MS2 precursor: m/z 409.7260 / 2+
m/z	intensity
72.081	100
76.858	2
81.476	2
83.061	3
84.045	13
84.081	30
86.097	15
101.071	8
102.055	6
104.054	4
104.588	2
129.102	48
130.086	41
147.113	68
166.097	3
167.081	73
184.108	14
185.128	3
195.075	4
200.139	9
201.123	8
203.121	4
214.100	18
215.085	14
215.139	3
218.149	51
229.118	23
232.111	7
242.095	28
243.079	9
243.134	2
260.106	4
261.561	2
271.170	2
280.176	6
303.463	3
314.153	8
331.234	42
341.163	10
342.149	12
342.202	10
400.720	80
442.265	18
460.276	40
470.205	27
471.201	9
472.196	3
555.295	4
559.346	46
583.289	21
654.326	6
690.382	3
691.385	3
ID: QMVELAK
ID confidence: 99%
Mods: none
Monoisotopic mass: 817.4368 Da
Explained intensity: 82%
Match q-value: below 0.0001
Protein match: 1-pyrroline-5-carboxylate dehydrogenase (rocA, A0ABM5M4L2)
Species: Bacillus atrophaeus
Observed mass: 817.437 Da
Peak labels: 72.081: V immonium | 400.720: precursor-H2O^2 | 147.113: y1 | 218.149: y2 | 129.102: y1-H2O | 559.346: y5 | 331.234: y3 | 130.086: y1-NH3 | 460.276: y4 | 84.081: K-NH3 immonium | 242.095: b2-H2O | 470.205: b4-H2O | 229.118: internal VE | 583.289: b5-H2O | 442.265: y4-H2O | 86.097: L/I immonium | 84.045: E-H2O immonium | 342.149: b3-NH3 | 341.163: b3-H2O | 342.202: internal VEL | 200.139: y2-H2O | 243.079: b2-NH3 | 101.071: a1 | 201.123: y2-NH3 | 232.111: a2 | 102.055: E immonium | 280.176: y5^2 | 654.326: b6-H2O | 104.054: M immonium | 260.106: b2 | 215.139: internal EL-CO | 690.382: y6 | 185.128: internal LA | 243.134: internal EL | 271.170: y5-H2O^2

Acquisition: Taxonomy: Bacillus atrophaeus ATCC 9372. Conditions of this sample: strain: ATCC 9372; material: spores; extract: SDS-PAGE single band, trypsin digest. The protease here was trypsin. Run on Q Exactive HF.